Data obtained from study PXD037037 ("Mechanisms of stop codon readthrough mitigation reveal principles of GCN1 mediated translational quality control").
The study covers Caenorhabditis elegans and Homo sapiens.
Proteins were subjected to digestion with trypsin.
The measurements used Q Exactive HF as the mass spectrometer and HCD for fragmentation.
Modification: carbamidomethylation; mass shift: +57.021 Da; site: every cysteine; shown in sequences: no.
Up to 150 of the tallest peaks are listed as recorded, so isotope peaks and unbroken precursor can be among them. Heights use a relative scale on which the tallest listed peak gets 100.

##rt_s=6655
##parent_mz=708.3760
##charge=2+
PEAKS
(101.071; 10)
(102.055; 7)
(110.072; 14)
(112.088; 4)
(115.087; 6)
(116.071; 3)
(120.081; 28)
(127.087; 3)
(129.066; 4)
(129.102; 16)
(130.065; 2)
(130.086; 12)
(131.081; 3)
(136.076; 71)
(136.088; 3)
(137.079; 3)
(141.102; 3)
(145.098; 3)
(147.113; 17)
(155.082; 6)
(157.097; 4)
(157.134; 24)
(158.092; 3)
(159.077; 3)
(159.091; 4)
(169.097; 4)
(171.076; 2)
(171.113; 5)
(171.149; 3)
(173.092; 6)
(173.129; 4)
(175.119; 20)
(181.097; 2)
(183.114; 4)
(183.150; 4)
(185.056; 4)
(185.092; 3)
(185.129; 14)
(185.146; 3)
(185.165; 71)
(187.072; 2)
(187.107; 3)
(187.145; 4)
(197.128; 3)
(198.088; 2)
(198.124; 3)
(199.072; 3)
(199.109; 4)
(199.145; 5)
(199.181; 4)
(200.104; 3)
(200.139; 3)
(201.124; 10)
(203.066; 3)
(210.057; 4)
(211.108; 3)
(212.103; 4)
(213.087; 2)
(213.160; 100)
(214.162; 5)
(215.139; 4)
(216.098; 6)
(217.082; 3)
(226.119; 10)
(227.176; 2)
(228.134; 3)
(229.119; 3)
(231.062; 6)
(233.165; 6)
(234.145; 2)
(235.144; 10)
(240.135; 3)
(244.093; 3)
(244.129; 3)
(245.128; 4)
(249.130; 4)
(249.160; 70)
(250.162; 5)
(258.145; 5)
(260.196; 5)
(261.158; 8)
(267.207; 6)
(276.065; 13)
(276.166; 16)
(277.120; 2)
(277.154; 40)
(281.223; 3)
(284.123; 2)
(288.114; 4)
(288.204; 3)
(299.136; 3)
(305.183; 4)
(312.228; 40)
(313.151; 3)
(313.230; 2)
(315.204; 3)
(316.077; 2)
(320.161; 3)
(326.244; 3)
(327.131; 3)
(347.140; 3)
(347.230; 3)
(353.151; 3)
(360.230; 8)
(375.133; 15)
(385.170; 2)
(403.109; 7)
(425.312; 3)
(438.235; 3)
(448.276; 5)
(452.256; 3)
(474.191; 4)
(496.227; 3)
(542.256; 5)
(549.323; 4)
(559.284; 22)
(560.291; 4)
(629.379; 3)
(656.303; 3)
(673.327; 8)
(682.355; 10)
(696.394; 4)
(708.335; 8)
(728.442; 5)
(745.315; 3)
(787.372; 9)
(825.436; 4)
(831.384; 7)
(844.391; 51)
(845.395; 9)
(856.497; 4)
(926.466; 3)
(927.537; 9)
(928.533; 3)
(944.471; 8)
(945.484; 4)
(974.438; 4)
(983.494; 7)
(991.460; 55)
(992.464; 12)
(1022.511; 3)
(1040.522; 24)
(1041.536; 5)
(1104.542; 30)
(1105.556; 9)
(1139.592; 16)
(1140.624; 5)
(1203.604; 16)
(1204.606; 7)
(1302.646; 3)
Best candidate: LYVGGTEFTTSIK, probability 0.99
Theoretical neutral mass: 1414.7344 Da | Intensity explained: 27% | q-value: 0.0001 | Species: Caenorhabditis elegans | Measured neutral mass: 1414.737 Da
Peak assignments:
136.08 immonium Y
249.16 a2
277.15 b2
120.08 immonium F
1040.52 y10
147.11 y1
129.10 y1-H2O
1139.59 y11
130.09 y1-NH3
983.49 y9
102.06 immonium E
216.10 GGT internal
448.28 y4
260.20 y2
250.16 a2 iso1
549.32 y5
696.39 y6
825.44 y7
320.16 YVG internal
347.23 y3
1302.65 y12
137.08 immonium Y iso1
1022.51 y10-H2O
198.09 GGT-H2O internal